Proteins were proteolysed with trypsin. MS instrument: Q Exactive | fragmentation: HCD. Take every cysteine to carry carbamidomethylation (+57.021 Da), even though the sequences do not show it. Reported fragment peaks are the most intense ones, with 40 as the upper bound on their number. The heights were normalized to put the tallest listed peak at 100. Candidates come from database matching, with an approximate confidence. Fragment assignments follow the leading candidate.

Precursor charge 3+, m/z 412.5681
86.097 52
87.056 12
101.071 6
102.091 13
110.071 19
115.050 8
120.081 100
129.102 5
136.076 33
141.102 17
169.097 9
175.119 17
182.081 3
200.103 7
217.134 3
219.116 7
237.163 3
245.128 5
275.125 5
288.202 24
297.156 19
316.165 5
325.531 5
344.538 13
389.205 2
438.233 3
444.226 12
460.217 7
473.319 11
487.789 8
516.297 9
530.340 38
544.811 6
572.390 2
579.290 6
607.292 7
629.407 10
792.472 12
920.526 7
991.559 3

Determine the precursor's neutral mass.
1234.682 Da, found by subtracting 1.00728 from the m/z and multiplying the difference by 3.

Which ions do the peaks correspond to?
86.10 is Imm-L/I, 101.07 is Imm-Q, 120.08 is Imm-F, 136.08 is Imm-Y, 141.10 is internal-PA-CO, 169.10 is internal-PA, 175.12 is y1, 200.10 is internal-AQ, 217.13 is a2, 245.13 is b2, 288.20 is y2, 297.16 is internal-PAQ, 316.17 is b3, 444.23 is b4, 460.22 is internal-PAQY, 530.34 is y3, 544.81 is y8++, 579.29 is a5, 607.29 is b5, 629.41 is y4, 792.47 is y5, 920.53 is y6, 991.56 is y7

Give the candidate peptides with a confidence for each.
FPAQYVK(+114.04)LR (very strong, 99%)

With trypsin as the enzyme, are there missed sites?
No missed sites.

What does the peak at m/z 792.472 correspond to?
m/z 792.472 = y5; the last 5 residues (YVKLR), charge 1+.